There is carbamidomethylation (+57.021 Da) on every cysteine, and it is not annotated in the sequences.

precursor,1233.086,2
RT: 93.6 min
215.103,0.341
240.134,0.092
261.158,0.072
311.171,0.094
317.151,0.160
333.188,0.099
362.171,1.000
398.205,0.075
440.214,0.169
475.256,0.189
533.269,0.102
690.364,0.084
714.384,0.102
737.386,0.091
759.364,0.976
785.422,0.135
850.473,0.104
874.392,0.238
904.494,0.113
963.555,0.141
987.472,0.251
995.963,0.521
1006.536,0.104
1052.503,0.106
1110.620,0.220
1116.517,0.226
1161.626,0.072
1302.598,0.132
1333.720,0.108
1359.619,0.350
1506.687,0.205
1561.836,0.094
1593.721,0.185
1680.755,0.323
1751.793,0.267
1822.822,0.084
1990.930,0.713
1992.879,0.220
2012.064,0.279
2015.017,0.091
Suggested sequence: DVFLPAAASSFGWELDPEAESAR (0.99)
Modified residues: none | Calculated mass: 2464.1547 Da | Backbone bonds with an ion: 16 of 22 | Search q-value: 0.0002 | From protein: NADPH--cytochrome P450 reductase (WBGene00205847, A0A2A6BPH5) | Protein's organism: Pristionchus pacificus
Marked peaks: 215.103: b2 | 240.134: PAA internal | 261.158: FL internal | 311.171: PAAA internal | 333.188: y3 | 362.171: b3 | 398.205: PAAAS internal | 475.256: b4 | 533.269: y5 | 714.384: b7 | 759.364: y7 | 785.422: b8 | 874.392: y8 | 987.472: y9 | 995.963: y19++ | 1052.503: y20++ | 1116.517: y10 | 1302.598: y11 | 1359.619: y12 | 1506.687: y13 | 1593.721: y14 | 1680.755: y15 | 1751.793: y16 | 1822.822: y17 | 1990.930: y19

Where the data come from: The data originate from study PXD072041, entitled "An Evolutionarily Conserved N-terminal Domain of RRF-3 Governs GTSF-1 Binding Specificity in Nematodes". Species in the dataset: Caenorhabditis briggsae and Pristionchus pacificus. Conditions of this sample: material: whole animals (gravid adults); genotype: wild type; treatment: IgG control (rabbit IgG); time: adult; extract: immunoprecipitation. Enzyme used for proteolysis: trypsin. Recorded with HCD fragmentation (instrument: Q Exactive Plus).